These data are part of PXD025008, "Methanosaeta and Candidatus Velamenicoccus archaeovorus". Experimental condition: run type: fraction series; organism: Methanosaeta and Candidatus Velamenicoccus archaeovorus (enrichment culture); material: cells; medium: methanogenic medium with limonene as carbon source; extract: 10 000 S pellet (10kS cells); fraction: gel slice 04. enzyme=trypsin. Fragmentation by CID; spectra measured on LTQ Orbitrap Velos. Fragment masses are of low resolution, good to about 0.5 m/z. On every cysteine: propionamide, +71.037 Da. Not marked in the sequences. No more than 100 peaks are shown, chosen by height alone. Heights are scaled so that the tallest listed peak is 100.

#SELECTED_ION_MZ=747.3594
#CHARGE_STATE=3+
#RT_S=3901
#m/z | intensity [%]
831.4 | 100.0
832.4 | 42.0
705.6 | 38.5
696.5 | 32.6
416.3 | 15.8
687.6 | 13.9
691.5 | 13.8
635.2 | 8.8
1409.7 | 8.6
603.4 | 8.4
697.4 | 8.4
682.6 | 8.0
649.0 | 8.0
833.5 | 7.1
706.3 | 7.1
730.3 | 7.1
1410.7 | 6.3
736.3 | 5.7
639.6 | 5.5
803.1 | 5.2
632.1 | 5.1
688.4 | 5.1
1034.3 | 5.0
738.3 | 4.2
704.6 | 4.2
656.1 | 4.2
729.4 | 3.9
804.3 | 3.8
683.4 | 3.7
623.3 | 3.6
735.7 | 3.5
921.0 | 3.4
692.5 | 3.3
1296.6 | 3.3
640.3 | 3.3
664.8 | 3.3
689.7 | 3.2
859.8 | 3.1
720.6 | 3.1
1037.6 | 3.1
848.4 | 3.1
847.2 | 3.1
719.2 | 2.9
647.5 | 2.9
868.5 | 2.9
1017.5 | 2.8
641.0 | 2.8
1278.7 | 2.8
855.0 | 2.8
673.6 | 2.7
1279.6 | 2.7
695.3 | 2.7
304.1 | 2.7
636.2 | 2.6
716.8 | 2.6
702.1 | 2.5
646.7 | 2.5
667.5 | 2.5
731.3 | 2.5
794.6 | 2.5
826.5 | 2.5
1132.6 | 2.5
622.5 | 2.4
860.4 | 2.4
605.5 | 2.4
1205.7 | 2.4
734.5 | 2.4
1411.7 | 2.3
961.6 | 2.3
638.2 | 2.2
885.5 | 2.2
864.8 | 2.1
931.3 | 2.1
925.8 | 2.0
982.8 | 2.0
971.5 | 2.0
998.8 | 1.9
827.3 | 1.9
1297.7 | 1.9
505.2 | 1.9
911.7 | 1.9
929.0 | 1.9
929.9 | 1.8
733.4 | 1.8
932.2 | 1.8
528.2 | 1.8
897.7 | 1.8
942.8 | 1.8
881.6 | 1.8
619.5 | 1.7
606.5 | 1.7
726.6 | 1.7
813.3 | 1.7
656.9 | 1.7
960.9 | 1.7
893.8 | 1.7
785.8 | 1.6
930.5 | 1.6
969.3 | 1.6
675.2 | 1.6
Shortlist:
1) NKDITFELFDSVPVSEDER (confidence 99%)
Calculated monoisotopic mass: 2239.0645 Da
Explained intensity: 53%
Bond coverage: 9 of 18
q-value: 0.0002
Residues the ladder does not order: N1-I4, T5-E7, S11-V12, S15-D17, E18-R19
Fragment matches:
831.4  y7
832.4  y7 13C
705.6  b12 2+
696.5  b12-H2O 2+ or y12 2+
416.3  y7 2+
691.5  a6
635.2  y5
1409.7  b12
603.4  b10-H2O 2+
1410.7  b12 13C
848.4  b7
1017.5  y9
304.1  y2
636.2  y5 13C
1132.6  y10
734.5  y6
961.6  b8
885.5  y15 2+